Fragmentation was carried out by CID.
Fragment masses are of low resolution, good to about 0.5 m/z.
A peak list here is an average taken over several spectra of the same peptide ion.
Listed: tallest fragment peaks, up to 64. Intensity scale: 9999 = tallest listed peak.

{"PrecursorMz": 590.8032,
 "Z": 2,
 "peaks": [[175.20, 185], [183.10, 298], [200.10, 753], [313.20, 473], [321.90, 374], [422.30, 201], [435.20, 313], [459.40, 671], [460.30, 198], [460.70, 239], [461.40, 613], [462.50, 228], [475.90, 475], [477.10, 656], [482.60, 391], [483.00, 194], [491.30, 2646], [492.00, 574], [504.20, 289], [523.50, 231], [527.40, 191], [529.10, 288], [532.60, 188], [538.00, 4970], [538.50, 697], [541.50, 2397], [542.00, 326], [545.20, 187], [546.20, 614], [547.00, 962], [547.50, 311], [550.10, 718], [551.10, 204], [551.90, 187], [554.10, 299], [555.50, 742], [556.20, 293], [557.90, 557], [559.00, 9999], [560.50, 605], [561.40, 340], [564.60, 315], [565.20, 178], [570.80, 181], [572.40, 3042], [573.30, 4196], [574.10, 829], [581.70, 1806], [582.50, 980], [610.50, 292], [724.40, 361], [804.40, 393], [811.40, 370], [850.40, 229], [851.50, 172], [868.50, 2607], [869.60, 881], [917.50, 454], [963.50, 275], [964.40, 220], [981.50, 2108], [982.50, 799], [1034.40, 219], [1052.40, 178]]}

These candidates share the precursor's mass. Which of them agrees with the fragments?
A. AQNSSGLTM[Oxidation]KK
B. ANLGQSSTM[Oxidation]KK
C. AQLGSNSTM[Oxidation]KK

(C)
Matches among the b and y ions: 8 for A, 6 for B and 14 for C.

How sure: high
Marked peaks:
183.10	b2-17
200.10	b2
313.20	b3
422.30	y3
491.30	y9^2
581.70	precursor-18^2
724.40	y6
811.40	y7
850.40	y8-18
868.50	y8
869.60	y8 isotope
963.50	y9-18
981.50	y9
982.50	y9 isotope
1034.40	b10